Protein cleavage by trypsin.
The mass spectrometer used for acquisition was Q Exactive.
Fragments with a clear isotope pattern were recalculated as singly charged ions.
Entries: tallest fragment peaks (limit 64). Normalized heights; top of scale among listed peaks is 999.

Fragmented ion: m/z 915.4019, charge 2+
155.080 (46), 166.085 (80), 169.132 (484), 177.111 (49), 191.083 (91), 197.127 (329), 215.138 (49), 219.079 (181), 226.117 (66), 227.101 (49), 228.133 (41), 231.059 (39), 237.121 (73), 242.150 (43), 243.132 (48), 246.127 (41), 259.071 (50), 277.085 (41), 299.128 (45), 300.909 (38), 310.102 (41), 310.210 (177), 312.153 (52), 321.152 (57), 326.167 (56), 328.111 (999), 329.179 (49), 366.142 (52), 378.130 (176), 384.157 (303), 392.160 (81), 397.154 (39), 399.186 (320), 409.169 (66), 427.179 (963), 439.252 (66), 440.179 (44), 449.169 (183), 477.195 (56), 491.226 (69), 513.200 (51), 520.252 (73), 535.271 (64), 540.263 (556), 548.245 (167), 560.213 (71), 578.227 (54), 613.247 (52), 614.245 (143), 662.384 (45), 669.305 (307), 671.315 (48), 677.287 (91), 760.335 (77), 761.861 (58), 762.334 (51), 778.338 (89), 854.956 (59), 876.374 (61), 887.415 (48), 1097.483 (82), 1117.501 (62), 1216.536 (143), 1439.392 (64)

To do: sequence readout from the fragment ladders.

The precursor m/z of 915.4019 at charge 2+ translates to a neutral mass of 1828.789 Da.

y ions, from the C-terminus, starting at water plus a proton (19.018):
y1 166.085: +147.067 = F
y2 237.121: +71.036 = A
y3 384.157: +147.036 = M(+15.99)
y4 513.200: +129.043 = E
y5 614.245: +101.045 = T
y7 876.374: +262.129 = maybe V + Y; order not shown
Remainder from the last y ion to MH+: 953.42 = a gap, not read here

b ladder, starting at 1.007 for a proton, read from the N-terminus:
b2 231.059: +230.052 = maybe D + D
b3 328.111: +97.052 = P
b4 427.179: +99.068 = V
b5 540.263: +113.084 = L/I
b6 669.305: +129.042 = E
b ion 1216.536: +547.231 = a gap, not read here

From b 669.305, y 876.374 and the neutral mass: 285.12 = maybe E + R; order not shown

What the steps support is <230.052>PVLE<285.12><262.129>TEM(ox)AF; they leave the rest open. I and L are not distinguished.

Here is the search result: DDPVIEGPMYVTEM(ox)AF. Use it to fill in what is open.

DD accounts for the 230.052 gap (calc. 230.054).
GPM accounts for the 285.12 gap (calc. 285.115).
YV accounts for the 262.129 gap (calc. 262.132).
Whole peptide: calculated 1828.790 Da, measured 1828.789.

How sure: 99%
Ion assignments: y(1) = 166.085, y(2) = 237.121, y(3) = 384.157, y(4) = 513.200, y(5) = 614.245, y(7) = 876.374, b(2) = 231.059, b(3) = 328.111, b(4) = 427.179, b(5) = 540.263, b(6) = 669.305, b(11) = 1216.536, y(10)-CH4SO = 1097.483, b(3)-H2O = 310.102, b(4)-H2O = 409.169, a(4) = 399.186, int. GP = 155.080, int. PV-CO = 169.132, int. M(ox)A-CO = 191.083, int. PV = 197.127, int. IE-CO = 215.138, int. M(ox)A = 219.079, int. IE = 243.132, int. EM(ox)-H2O = 259.071, int. EM(ox) = 277.085, int. PVI = 310.210, int. DPV = 312.153, int. TEM(ox) = 378.130, int. PMY = 392.160, int. PVIE = 439.252, int. TEM(ox)A = 449.169, int. VTEM(ox) = 477.195, int. PMYV = 491.226